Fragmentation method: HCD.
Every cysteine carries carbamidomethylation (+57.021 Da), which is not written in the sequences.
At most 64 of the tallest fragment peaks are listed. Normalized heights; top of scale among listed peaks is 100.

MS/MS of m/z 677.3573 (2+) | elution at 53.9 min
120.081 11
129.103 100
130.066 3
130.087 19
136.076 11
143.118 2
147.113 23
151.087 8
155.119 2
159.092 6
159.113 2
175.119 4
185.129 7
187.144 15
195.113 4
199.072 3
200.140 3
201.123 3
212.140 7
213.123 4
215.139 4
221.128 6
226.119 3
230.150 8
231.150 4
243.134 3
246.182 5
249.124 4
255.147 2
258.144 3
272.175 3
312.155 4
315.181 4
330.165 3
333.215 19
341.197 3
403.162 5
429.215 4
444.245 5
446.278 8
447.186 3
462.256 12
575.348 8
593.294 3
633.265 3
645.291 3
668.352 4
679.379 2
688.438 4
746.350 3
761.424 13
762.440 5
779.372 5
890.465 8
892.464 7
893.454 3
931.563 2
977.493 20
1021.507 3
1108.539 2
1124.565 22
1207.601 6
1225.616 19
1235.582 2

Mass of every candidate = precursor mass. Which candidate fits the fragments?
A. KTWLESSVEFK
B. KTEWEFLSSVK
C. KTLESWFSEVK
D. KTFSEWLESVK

Option D. b and y ions matched in the spectrum: 5 for A, 9 for B, 9 for C and 17 for D.

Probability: 0.99
Peak labels:
imm(F) 120.08
y1-H2O+ 129.10
y1-NH3+ 130.09
y1+ 147.11
imm(W) 159.09
b2-H2O+ 212.14
b2-NH3+ 213.12
int LE-CO 215.14
int TF-CO 221.13
b2+ 230.15
int LE 243.13
y2+ 246.18
int TF 249.12
int LES-H2O 312.16
int LES 330.17
y3+ 333.22
int SEW 403.16
int EWL 429.22
y4-H2O+ 444.25
y4+ 462.26
y5+ 575.35
b5+ 593.29
parent-H2O++ 668.35
y6+ 761.42
b6+ 779.37
y7+ 890.47
b7+ 892.46
y8+ 977.49
b8+ 1021.51
b9+ 1108.54
y9+ 1124.57
b10+ 1207.60
y10+ 1225.62